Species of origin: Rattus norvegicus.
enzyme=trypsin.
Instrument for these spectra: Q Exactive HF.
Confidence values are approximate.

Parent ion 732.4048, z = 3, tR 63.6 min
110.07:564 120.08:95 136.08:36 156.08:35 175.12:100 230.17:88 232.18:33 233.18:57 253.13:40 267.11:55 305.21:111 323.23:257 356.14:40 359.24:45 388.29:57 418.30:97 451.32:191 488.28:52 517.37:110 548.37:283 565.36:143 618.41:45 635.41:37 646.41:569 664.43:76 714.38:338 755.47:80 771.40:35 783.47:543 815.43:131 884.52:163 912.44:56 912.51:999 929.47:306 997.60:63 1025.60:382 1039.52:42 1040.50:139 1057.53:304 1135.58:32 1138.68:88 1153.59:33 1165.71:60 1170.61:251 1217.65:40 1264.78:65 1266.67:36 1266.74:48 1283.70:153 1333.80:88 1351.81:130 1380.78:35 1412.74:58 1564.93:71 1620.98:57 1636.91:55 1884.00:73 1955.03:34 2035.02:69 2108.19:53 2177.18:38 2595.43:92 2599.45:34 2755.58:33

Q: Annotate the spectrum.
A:
175.12	y1 +R
359.24	y3 +IA
488.28	y4 +E
714.38	y6 +PE
815.43	y7 +T
929.47	y8 +N
1057.53	y9 +Q
1170.61	y10 +L
1283.70	y11 +L
1412.74	y12 +E
418.30	b1 +(tmtpro)-L
517.37	b2 +V
646.41	b3 +E
783.47	b4 +H
912.51	b5 +E
1025.60	b6 +L
1138.68	b7 +L
1266.74	b8 +Q
1380.78	b9 +N
912.44	y8-NH3
1039.52	y9-H2O
1040.50	y9-NH3
1153.59	y10-NH3
1266.67	y11-NH3
618.41	a3
755.47	a4
884.52	a5
997.60	a6
267.11	int EH
356.14	int PEE
110.07	imm. H
305.21	tag ion

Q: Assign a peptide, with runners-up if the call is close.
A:
  (tmtpro)-LVEHELLQNTPEEIAR, 99%